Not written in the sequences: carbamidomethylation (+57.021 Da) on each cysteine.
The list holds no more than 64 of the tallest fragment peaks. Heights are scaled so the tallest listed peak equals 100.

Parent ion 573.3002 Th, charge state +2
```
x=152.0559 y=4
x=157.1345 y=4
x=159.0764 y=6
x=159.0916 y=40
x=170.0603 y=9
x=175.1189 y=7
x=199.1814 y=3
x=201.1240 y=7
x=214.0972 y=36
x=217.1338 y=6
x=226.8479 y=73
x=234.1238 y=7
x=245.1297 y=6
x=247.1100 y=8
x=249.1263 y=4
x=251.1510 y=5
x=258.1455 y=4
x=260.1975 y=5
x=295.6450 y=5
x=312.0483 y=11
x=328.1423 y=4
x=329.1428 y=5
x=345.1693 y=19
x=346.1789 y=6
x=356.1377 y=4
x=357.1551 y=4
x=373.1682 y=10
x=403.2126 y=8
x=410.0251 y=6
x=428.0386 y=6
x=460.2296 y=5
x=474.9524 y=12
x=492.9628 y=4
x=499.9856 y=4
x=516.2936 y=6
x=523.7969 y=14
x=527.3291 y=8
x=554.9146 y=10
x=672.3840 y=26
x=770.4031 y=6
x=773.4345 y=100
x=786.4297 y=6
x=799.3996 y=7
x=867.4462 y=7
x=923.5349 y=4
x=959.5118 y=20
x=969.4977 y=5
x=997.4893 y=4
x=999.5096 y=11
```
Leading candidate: WWTVGIRPM
Reliability: 0.99
PTMs: none | Formula: C55H80N14O11S | Calculated mass: 1144.5852 Da | Matched intensity: 43% | Cleavages seen: 6 of 8 | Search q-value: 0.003 | Source protein: Maltoporin (lamB, Q8X5W7) | Location: 330-338 | Order taken from the database: V4-G5, P8-M9
Ion assignments:
ion	m/z
y7	773.4345
imm(W)	159.0916
y6	672.3840
y8	959.5118
a2	345.1693
b2	373.1682
y3	403.2126
y2	247.1100
internal TV	201.1240
y4	516.2936
internal TVG	258.1455

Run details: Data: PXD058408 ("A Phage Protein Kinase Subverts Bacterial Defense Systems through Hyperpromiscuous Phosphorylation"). Sample organism: Escherichia coli. Sample conditions: material: cells. Proteins were subjected to digestion with trypsin. Ions fragmented via HCD.